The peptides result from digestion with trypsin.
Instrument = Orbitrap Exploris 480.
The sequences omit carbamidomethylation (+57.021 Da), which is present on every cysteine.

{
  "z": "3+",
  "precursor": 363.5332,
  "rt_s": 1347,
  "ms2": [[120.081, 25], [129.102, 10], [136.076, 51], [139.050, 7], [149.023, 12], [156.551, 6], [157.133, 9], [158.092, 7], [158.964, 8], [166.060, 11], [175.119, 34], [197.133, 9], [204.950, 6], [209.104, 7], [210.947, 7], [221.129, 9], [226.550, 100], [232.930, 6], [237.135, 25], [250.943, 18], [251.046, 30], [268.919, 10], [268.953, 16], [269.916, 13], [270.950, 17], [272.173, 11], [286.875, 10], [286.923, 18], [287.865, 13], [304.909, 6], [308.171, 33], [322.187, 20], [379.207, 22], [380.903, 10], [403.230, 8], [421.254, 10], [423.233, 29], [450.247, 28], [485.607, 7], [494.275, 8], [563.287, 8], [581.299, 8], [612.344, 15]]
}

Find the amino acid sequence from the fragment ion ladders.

With m/z 363.5332 and charge 3+, the precursor has a neutral mass of 1087.578 Da.

The y ions, taken from the C-terminus, build up from water plus a proton (19.018):
y1 175.119: +156.101 = R
y2 322.187: +147.068 = F
y3 423.233: +101.046 = T
y4 494.275: +71.042 = A
y5 581.299: +87.024 = S
Delta mass, final y ion to intact peptide (MH+): 507.29 = an open gap

From a start of one proton (1.007), the b ions read from the N-terminal end:
b2 237.135: +236.128 = possibly H + V (order not shown)
b3 308.171: +71.036 = A
b4 421.254: +113.083 = L/I

The complement of y 581.299 lies 87.04 from b 421.254: S

Combined: (236.128 Da)ALSSATFR. These steps give only the mass of each gap. Each L may be isoleucine.

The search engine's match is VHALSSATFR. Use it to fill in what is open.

236.128: VH, 236.127 by calculation
Peptide mass: 1087.577 Da (calculated).

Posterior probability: 0.99
Assigned peaks:
ion	m/z
y1	175.119
y2	322.187
y3	423.233
y4	494.275
y5	581.299
b2	237.135
b3	308.171
b4	421.254
y1-NH3	158.092
y5-H2O	563.287
Imm-F	120.081